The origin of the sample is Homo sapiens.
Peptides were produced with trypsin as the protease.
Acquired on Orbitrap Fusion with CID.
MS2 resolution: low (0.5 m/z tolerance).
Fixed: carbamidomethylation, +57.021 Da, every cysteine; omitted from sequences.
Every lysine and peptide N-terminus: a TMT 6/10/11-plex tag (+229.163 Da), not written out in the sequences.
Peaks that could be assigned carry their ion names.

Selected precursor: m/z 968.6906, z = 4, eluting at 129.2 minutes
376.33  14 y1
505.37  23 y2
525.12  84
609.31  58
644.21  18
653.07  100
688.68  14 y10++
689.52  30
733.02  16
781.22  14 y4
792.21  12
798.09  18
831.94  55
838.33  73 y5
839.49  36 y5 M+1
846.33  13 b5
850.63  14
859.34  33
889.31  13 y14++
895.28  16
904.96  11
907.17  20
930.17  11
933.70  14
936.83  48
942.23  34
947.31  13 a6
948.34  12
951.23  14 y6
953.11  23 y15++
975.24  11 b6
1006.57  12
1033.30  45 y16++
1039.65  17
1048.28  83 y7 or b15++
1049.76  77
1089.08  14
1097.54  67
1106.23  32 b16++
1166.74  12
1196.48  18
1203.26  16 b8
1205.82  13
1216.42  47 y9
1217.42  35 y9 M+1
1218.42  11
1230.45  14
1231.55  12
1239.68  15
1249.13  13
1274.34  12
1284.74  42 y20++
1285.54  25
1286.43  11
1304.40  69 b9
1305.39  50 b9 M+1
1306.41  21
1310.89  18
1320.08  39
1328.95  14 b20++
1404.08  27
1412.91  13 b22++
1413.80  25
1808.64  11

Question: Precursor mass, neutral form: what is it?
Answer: It is 3870.733 Da, since (m/z − 1.00728) × 4 gives that value.

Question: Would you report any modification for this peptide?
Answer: Yes - oxidation on M11.

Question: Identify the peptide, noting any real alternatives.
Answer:
#1 VCELDENNTPM[Oxidation]CVCQDPTSCPAPIGEFEK - 99%

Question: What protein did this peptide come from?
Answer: SPARC (SPARC, P09486), residues 82 to 110.